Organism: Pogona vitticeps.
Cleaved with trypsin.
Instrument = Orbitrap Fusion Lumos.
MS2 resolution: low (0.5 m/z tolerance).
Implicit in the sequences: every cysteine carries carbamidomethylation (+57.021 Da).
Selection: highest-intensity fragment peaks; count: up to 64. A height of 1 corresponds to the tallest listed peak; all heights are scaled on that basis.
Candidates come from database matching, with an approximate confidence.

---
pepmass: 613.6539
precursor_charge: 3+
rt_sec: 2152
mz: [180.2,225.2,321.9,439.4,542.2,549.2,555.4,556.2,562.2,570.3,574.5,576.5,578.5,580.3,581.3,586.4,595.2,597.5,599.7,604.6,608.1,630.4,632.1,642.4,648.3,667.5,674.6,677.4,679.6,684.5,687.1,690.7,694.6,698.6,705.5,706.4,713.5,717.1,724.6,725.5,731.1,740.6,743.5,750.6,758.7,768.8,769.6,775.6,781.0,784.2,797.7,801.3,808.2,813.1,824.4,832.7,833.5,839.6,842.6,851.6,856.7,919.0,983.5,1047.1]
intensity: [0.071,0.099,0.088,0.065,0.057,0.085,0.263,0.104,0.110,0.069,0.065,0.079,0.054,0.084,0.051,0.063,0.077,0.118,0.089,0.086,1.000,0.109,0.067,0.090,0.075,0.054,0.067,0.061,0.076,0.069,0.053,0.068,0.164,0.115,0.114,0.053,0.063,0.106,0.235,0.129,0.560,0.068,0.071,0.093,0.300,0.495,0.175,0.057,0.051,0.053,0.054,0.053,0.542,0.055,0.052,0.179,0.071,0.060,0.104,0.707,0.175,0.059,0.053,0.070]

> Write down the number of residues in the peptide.
16 residues in total.

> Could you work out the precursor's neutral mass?
1837.940 Da. Working: subtract the proton mass 1.00728 from the m/z, then multiply by 3.

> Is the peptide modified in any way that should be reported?
None to report.

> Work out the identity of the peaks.
642.4 [y5]; 321.9 [y5²⁺]; 856.7 [y7 +VD]; 630.4 [y11²⁺]; 694.6 [y12²⁺ +Q]; 758.7 [y13²⁺ +Q]; 808.2 [y14²⁺ +V]; 851.6 [y15²⁺ +S]; 225.2 [b2 +HS]; 580.3 [b5 +VQQ]; 667.5 [b6 +S]; 983.5 [b9 +TSQ]; 599.7 [b11²⁺ +VD]; 839.6 [y7-NH3]; 842.6 [y15-H2O²⁺]; 608.1 [parent-H2O³⁺]

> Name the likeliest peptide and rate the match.
HSVQQSTSQVDTIRPR (very high)

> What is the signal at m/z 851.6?
m/z 851.6 is assigned as y15²⁺, that is, the last 15 residues (SVQQSTSQVDTIRPR), charge 2+.

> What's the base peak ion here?
Ion: parent-H2O³⁺. m/z: 608.1. Corresponds to the whole peptide after loss of water.